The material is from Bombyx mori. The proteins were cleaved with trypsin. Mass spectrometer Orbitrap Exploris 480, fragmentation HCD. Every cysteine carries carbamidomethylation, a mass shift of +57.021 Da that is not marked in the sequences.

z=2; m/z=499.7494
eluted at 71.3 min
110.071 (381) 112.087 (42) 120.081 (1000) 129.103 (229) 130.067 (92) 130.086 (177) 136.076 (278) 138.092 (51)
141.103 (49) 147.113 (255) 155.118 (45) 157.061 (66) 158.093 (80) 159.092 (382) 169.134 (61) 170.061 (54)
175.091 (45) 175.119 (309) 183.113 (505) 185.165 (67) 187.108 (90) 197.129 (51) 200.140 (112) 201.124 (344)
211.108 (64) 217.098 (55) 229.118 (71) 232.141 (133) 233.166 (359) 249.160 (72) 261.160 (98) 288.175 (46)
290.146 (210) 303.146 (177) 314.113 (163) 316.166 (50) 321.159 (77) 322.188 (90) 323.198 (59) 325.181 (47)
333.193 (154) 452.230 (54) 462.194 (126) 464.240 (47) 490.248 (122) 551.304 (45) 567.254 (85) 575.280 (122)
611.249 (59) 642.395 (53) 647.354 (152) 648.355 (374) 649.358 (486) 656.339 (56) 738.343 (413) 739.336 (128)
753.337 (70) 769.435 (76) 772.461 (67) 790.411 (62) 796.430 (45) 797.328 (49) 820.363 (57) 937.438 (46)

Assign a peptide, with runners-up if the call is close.
FIYLGDDR, 98%

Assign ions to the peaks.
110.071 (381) [n/a] 112.087 (42) [immonium R-NH3] 120.081 (1000) [immonium F] 129.103 (229) [n/a] 130.067 (92) [n/a] 130.086 (177) [n/a] 136.076 (278) [immonium Y] 138.092 (51) [n/a]
141.103 (49) [n/a] 147.113 (255) [n/a] 155.118 (45) [n/a] 157.061 (66) [n/a] 158.093 (80) [y1-NH3] 159.092 (382) [n/a] 169.134 (61) [n/a] 170.061 (54) [n/a]
175.091 (45) [n/a] 175.119 (309) [y1] 183.113 (505) [n/a] 185.165 (67) [n/a] 187.108 (90) [n/a] 197.129 (51) [n/a] 200.140 (112) [n/a] 201.124 (344) [n/a]
211.108 (64) [n/a] 217.098 (55) [n/a] 229.118 (71) [n/a] 232.141 (133) [n/a] 233.166 (359) [a2] 249.160 (72) [n/a] 261.160 (98) [b2] 288.175 (46) [n/a]
290.146 (210) [y2] 303.146 (177) [n/a] 314.113 (163) [n/a] 316.166 (50) [n/a] 321.159 (77) [n/a] 322.188 (90) [n/a] 323.198 (59) [n/a] 325.181 (47) [n/a]
333.193 (154) [n/a] 452.230 (54) [n/a] 462.194 (126) [y4] 464.240 (47) [n/a] 490.248 (122) [n/a] 551.304 (45) [n/a] 567.254 (85) [n/a] 575.280 (122) [y5]
611.249 (59) [n/a] 642.395 (53) [n/a] 647.354 (152) [n/a] 648.355 (374) [n/a] 649.358 (486) [n/a] 656.339 (56) [n/a] 738.343 (413) [y6] 739.336 (128) [n/a]
753.337 (70) [n/a] 769.435 (76) [n/a] 772.461 (67) [n/a] 790.411 (62) [n/a] 796.430 (45) [n/a] 797.328 (49) [n/a] 820.363 (57) [n/a] 937.438 (46) [n/a]

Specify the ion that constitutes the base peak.
The ion observed at m/z 120.081 is immonium F. It represents the immonium ion of phenylalanine.